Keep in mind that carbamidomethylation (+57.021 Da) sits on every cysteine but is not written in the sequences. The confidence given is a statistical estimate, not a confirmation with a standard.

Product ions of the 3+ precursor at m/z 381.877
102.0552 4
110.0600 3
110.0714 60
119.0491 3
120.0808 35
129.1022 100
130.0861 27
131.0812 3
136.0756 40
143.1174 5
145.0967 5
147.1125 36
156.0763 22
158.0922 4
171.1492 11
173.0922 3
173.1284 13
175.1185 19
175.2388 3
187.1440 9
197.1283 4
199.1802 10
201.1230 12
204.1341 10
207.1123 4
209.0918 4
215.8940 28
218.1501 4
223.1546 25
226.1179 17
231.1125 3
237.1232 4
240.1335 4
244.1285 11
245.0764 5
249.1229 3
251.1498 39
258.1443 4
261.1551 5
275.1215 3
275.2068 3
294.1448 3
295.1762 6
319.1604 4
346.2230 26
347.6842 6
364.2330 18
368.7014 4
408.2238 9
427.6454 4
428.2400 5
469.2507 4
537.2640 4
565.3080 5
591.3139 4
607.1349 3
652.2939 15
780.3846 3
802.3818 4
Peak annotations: {"y1-H2O": 129.1022, "immonium H": 110.0714, "b2": 251.1498, "y1": 147.1125, "immonium F": 120.0808, "y1-NH3": 130.0861, "b3-H2O": 346.2230, "a2": 223.1546, "b3": 364.2330, "y5": 652.2939, "y2-NH3": 244.1285, "y3": 408.2238, "b5-H2O²⁺": 295.1762, "y2": 261.1551, "internal DE": 245.0764, "immonium E": 102.0552, "b6²⁺": 368.7014, "y4": 537.2640, "y6": 780.3846, "y2²⁺": 131.0812}
Candidate: HLIKDEFNK
Assignment confidence: 99%
Formula: C52H82N14O15
Calculated mass: 1142.6084 Da
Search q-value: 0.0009
Neutral mass: 1142.609 Da

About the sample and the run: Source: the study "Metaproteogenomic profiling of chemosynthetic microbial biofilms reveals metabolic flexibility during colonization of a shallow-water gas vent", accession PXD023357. Recorded for this sample: organism: microbial mat metagenome (Epsilon- and Gammaproteobacteria); material: filamentous microbial biofilm; setting: shallow-water marine gas vent, about 3 m depth; extract: total protein, Laemmli buffer and urea, in-gel trypsin digest; method: label-free nanoLC-MS/MS, C18, Q Exactive HF, data-dependent acquisition. Protease: trypsin.